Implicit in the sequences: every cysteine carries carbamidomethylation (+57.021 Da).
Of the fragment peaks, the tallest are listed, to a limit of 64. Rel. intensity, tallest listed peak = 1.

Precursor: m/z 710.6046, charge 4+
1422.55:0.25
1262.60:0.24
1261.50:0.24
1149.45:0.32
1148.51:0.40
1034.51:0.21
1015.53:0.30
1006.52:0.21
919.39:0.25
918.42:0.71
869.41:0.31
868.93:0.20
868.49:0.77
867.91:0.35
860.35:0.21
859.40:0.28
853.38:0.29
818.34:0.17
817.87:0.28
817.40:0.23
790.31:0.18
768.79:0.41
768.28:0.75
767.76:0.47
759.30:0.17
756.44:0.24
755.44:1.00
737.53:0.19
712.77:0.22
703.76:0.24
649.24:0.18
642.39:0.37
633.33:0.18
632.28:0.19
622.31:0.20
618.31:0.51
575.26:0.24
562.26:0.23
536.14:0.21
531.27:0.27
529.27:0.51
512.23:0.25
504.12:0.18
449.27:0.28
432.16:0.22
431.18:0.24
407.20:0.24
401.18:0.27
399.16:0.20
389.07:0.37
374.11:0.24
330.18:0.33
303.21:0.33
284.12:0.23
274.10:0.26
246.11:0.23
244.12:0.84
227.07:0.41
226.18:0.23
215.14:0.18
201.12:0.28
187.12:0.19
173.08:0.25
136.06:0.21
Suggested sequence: ITDVFGPEFVTVICLDDYHSLDRK
Confidence: firm
Competing matches: none found
Formula: C128H195N31O40S | Theoretical neutral mass: 2838.3898 Da | Backbone bonds with an ion: 14 of 23 | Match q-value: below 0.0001 | Protein: phosphoribulokinase (Tery_3654, Q10YF7) | Measured neutral mass: 2838.389 Da | Residues the ladder does not order: I1-T2, V4-E8, I13-C14, L21-D22, R23-K24
Matched peaks:
* 136.06 = immonium Y
* 187.12 = a2
* 215.14 = b2
* 303.21 = y2
* 330.18 = b3
* 401.18 = y3-NH3 or a4
* 531.27 = y4
* 618.31 = y5
* 755.44 = y6
* 756.44 = y6 iso1
* 768.28 = y12^2
* 790.31 = b14^2
* 817.87 = y13^2
* 859.40 = b8
* 867.91 = y14^2
* 918.42 = y7
* 919.39 = y7 iso1
* 1006.52 = b9
* 1015.53 = y8-H2O
* 1148.51 = y9
* 1149.45 = y9 iso1
* 1261.50 = y10

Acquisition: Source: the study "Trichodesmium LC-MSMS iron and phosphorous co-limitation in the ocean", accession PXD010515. Organism(s): Trichodesmium erythraeum IMS101. Conditions of this sample: strain: IMS101. The proteins had been digested by trypsin. The experiment used Orbitrap Fusion as its mass spectrometer. The fragment scans are low resolution (about ±0.5 m/z).